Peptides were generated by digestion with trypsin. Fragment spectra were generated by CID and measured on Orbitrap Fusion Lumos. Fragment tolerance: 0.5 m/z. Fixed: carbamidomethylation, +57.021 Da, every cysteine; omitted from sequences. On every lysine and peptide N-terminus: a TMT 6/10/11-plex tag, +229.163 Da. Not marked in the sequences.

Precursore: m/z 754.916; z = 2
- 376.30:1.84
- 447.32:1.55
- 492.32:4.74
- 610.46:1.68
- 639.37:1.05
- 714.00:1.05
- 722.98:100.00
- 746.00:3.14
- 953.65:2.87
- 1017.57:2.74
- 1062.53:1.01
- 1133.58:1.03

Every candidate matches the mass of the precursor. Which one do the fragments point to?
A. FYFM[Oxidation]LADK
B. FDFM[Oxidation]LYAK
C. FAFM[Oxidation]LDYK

Option B, FDFM[Oxidation]LYAK. Matched b and y ion counts: 2 for A, 9 for B and 2 for C.

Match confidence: 0.99
Fragment annotation:
376.30	y1
447.32	y2
492.32	b2
610.46	y3
639.37	b3
746.00	prec-H2O 2+
1017.57	y6
1062.53	b6
1133.58	b7